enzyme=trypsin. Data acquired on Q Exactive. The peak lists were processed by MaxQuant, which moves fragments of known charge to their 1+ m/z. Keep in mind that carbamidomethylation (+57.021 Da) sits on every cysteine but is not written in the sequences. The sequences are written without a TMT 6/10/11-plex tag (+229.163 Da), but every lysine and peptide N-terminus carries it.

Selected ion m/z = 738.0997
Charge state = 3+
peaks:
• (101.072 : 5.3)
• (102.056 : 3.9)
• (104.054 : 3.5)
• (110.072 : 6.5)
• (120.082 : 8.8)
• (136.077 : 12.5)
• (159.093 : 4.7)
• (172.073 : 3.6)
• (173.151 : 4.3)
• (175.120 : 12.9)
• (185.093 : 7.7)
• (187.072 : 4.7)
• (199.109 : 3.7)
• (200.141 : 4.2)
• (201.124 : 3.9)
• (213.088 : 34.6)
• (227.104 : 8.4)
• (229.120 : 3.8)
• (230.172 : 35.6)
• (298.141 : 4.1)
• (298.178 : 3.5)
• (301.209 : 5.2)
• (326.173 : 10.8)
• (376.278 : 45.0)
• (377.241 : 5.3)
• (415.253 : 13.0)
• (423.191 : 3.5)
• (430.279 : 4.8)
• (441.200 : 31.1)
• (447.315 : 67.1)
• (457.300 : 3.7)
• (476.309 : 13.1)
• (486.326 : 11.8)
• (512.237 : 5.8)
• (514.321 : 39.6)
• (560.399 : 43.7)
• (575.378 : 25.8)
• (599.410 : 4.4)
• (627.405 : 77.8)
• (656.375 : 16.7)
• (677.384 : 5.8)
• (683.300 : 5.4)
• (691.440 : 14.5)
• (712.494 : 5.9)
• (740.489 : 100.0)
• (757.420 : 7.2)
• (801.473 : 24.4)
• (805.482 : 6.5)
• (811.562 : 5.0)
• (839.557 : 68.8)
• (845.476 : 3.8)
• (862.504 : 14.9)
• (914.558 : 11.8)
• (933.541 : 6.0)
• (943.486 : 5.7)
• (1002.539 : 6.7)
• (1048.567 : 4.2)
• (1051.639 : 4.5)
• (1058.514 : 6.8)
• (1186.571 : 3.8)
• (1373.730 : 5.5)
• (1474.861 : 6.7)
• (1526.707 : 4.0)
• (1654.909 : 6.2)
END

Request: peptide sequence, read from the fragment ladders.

From precursor m/z 738.0997 and charge 3+, the neutral mass comes to 2211.277 Da.

The y series goes from the C-terminus, and its starting value is water plus a proton (19.018):
y1 376.278: +357.260 = K(+229.16)
y2 447.315: +71.037 = A
y3 560.399: +113.084 = L/I
y4 691.440: +131.041 = M
y5 805.482: +114.042 = N
y6 862.504: +57.022 = G
y7 933.541: +71.037 = A
y8 1048.567: +115.026 = D
y? 1373.730: +325.163 = a stretch that the mass alone does not identify
Last y ion to MH+: 838.55 = a stretch that the mass alone does not identify

The b series goes from the N-terminus, and its starting value is a proton (1.007):
b1 301.209: +300.202 = A with the terminal +229.16
b2 415.253: +114.044 = N
b3 514.321: +99.068 = V
b4 627.405: +113.084 = L/I
b5 740.489: +113.084 = L/I
b6 839.557: +99.068 = V
b8 1051.639: +212.082 = maybe D + P; order not shown

From b 1051.639, y 1048.567 and the neutral mass: 113.09 = L/I

Result: ANVLLV<gap 212.082>LDAGNMLAK, incomplete where a mass is shown. L = Leu or Ile.

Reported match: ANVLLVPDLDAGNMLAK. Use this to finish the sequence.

212.082 = PD (calculated 212.080)
Calculated mass 2211.270 Da; observed 2211.277 Da.

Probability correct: 0.99
Peaks accounted for: 740.49 -> b5 | 627.41 -> b4 | 839.56 -> b6 | 447.32 -> y2 | 376.28 -> y1 | 560.40 -> y3 | 514.32 -> b3 | 230.17 -> whole tag | 213.09 -> int. PD | 441.20 -> int. PDLD | 862.50 -> y6 | 691.44 -> y4 | 415.25 -> b2 | 486.33 -> a3 | 326.17 -> int. PDL | 185.09 -> int. PD-CO | 805.48 -> y5 | 933.54 -> y7 | 712.49 -> a5 | 512.24 -> int. PDLDA | 1373.73 -> y11 | 301.21 -> b1 | 811.56 -> a6 | 187.07 -> int. DA | 1051.64 -> b8 | 599.41 -> a4 | 1048.57 -> y8 | 201.12 -> int. DL-CO | 845.48 -> y6-NH3 | 229.12 -> int. DL | 172.07 -> int. GN | 104.05 -> imm(M)